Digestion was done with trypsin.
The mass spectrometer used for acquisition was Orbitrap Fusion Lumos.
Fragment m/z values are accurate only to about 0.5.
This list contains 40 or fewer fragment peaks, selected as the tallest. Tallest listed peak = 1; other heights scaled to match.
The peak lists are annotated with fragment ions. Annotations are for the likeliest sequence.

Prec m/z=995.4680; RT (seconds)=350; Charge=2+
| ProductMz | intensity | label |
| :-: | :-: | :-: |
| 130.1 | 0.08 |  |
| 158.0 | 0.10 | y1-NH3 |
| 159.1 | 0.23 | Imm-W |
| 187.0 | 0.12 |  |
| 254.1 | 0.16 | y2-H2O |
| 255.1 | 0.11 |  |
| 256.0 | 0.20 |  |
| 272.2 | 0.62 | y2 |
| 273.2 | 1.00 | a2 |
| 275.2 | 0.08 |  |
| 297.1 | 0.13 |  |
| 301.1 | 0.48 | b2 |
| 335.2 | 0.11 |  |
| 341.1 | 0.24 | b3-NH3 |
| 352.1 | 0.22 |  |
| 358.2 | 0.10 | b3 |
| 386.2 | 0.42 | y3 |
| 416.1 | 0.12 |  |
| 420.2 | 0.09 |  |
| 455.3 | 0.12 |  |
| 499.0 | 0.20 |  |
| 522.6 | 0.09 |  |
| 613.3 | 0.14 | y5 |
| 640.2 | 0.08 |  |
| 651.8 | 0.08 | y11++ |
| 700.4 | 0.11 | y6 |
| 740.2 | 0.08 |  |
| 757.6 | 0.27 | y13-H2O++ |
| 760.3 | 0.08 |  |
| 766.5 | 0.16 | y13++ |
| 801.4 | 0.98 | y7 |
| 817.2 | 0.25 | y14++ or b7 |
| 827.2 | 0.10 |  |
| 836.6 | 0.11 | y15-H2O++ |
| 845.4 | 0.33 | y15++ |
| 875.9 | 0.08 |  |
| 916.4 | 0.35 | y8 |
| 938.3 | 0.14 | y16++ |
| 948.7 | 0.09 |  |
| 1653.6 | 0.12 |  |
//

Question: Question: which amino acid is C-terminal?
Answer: Arginine, symbol R.

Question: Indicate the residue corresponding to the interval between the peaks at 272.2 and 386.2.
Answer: Observed 114.0, residue mass 114.0, matched to asparagine (N).

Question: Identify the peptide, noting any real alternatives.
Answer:
1. NWGTQTEKEDTSNINPR (confident)

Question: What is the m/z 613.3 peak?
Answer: Assignment for m/z 613.3: y5, i.e. the last 5 residues (NINPR), charge 1+.

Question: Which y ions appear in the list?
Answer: y2, y3, y5, y6, y7, y8, y11, y13, y15 and y16.

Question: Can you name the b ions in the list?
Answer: b2 and b3.

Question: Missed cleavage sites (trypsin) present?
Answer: The number of missed sites is 1: after K8.